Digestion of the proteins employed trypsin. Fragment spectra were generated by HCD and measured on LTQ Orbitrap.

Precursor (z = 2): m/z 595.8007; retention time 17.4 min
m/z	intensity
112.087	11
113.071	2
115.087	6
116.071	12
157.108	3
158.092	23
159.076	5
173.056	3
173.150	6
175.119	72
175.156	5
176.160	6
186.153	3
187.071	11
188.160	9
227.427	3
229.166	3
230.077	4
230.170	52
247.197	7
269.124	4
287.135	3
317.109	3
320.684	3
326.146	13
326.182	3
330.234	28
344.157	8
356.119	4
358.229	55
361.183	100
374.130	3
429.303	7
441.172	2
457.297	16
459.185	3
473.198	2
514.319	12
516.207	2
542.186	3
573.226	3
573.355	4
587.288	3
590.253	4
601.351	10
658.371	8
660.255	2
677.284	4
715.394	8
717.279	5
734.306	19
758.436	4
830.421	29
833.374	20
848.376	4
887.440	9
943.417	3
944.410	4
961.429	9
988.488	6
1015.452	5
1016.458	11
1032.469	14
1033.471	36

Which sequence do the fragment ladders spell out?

Charge 2+ and m/z 595.8007 put the neutral mass of the precursor at 1189.587 Da.

Here is the y series, read from the C-terminus and starting from water plus a proton (19.018):
y1 175.119: +156.101 = R
y 361.183: +186.064 = maybe W, or A + D, or E + G; order not shown
y 590.253: +229.070 = maybe D + N; order not shown
y 677.284: +87.031 = S
y 734.306: +57.022 = G
y 833.374: +99.068 = V
How far from the last y ion to MH+? 357.22 = Q with the terminal +229.16

Start at 1.007 (a proton) and follow the b series from the N-terminus:
b1 358.229: +357.222 = Q with the terminal +229.16
b2 457.297: +99.068 = V
b3 514.319: +57.022 = G
b4 601.351: +87.032 = S
b5 658.371: +57.020 = G
b6 715.394: +57.023 = G
b7 830.421: +115.027 = D
b8 887.440: +57.019 = G
What is left from the last b ion to MH+ less water: 285.14 = maybe E + R, or V + W; order not shown

The complement of y 175.119 lies 129.04 from b 887.440: E

The peptide assignment is (tmt)-QVGSGGDGER, for which the calculated mass is 1189.589 Da.

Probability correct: 0.99
Fragment matches:
imm(R-NH3)	112.087
y1-H2O	157.108
y1-NH3	158.092
int GE-CO	159.076
int GD	173.056
y1	175.119
int GE	187.071
int GGD	230.077
whole tag	230.170
y2-NH3	287.135
int SGGD	317.109
a1	330.234
y3-NH3	344.157
b1	358.229
y3	361.183
a2	429.303
b2	457.297
y4-NH3	459.185
b3	514.319
y5-NH3	516.207
y6-NH3	573.226
a4	573.355
precursor-NH3(2+)	587.288
y6	590.253
b4	601.351
b5	658.371
y7-NH3	660.255
y7	677.284
b6	715.394
y8-NH3	717.279
y8	734.306
b7	830.421
y9	833.374
b8	887.440